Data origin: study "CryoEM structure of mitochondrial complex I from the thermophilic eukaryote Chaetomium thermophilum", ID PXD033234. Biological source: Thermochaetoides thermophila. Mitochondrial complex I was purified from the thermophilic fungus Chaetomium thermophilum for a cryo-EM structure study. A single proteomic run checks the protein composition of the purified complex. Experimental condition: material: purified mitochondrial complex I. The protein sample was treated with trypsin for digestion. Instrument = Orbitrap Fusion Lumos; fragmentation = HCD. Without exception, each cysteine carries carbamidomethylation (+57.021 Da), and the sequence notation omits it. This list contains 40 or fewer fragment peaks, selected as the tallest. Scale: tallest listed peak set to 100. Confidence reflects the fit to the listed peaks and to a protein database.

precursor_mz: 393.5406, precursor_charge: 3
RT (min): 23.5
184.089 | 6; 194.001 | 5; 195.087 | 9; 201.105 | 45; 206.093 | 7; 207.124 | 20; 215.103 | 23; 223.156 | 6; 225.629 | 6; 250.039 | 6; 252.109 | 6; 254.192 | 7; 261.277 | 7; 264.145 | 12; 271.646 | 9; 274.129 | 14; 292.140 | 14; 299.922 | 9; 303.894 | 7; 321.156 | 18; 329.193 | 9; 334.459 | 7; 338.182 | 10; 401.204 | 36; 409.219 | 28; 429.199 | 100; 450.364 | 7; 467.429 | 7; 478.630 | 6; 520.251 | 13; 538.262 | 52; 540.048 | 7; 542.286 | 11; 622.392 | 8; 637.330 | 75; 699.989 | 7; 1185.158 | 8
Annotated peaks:
ion	m/z
y2 +YR	338.182
y3 +A	409.219
y4 +E	538.262
y5 +V	637.330
b2 +HG	195.087
b3 +P	292.140
b4 +H	429.199
b4(2+)	215.103
b5 +I	542.286
b5(2+)	271.646
y2-NH3	321.156
y4-H2O	520.251
b3-H2O	274.129
a3	264.145
a4	401.204
Candidate: HGPHIVEAYR
Chance of being right: 0.99
Chemical formula: C53H79N17O14 | Theoretical neutral mass: 1177.5992 Da | Mass error: +0.6 ppm | Matched intensity: 67% | Cleavages seen: 7 of 9 | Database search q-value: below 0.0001 | Protein match: Nucleoporin NIC96 (NIC96, G0S024) | Location: 436-445